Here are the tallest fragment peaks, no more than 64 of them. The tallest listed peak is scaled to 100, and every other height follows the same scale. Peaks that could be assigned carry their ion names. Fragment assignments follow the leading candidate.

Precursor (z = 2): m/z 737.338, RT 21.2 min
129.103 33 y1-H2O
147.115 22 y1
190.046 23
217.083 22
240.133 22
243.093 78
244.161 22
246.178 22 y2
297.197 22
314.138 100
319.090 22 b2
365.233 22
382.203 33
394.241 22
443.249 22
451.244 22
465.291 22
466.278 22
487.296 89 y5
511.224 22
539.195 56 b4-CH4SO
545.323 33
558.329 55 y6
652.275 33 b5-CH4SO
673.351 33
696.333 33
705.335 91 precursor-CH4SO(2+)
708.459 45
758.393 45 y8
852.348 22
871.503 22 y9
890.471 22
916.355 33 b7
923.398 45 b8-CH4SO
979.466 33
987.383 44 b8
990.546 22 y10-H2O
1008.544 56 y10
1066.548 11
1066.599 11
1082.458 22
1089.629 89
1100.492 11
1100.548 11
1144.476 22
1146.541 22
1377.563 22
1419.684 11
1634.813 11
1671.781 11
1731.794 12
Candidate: (ac)-M(ox)EM(ox)HLAEAPGSVK, almost certain
Modifications: acetylation on the N-terminus, oxidation on M1 and oxidation on M3
Chemical formula: C61H100N16O22S2
Theoretical neutral mass: 1472.6640 Da
Bond coverage: 8 of 12
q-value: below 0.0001
Order taken from the database: M1-E2, A6-E7, P9-S11

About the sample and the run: Organism: Cyprinus carpio. Conditions of this sample: material: skin mucus; treatment: Ichthyophthirius multifiliis exposure by cohabitation; time: 1 day post-exposure; group: exposed 1 day. Proteins were cut into peptides with trypsin. Acquisition instrument: TripleTOF 5600.